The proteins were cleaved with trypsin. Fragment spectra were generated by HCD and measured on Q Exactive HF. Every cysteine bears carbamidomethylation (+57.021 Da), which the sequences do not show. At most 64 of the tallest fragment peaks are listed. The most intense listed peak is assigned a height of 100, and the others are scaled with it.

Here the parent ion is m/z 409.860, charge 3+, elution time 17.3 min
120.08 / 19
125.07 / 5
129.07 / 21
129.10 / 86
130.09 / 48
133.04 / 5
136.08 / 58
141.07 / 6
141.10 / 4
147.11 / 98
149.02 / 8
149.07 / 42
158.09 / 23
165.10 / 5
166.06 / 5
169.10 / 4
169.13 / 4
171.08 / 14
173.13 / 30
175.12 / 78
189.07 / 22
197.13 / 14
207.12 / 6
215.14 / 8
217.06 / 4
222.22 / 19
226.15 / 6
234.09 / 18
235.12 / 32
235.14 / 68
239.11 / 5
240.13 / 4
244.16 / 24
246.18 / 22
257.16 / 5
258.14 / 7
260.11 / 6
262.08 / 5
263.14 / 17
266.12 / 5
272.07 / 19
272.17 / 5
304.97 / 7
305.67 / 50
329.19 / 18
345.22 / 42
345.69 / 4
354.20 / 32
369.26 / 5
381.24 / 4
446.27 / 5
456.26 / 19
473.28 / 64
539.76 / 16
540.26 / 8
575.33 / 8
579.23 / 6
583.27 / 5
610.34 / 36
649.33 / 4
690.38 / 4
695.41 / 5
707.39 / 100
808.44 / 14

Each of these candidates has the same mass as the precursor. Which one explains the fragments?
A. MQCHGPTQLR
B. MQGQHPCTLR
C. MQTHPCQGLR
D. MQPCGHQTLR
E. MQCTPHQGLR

MQCTPHQGLR, labeled E. Matched b and y ions stand at 3 for A, 2 for B, 4 for C, 2 for D and 9 for E.

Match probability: 99%
Peak annotations: 133.04 [Imm-C(cam)], 158.09 [y1-17], 175.12 [y1], 260.11 [b2], 305.67 [y5^2+], 345.22 [y3], 345.69 [y6-17^2+], 354.20 [y6^2+], 456.26 [y4-17], 473.28 [y4], 539.76 [y9-18^2+], 540.26 [y9-17^2+], 610.34 [y5], 707.39 [y6], 808.44 [y7]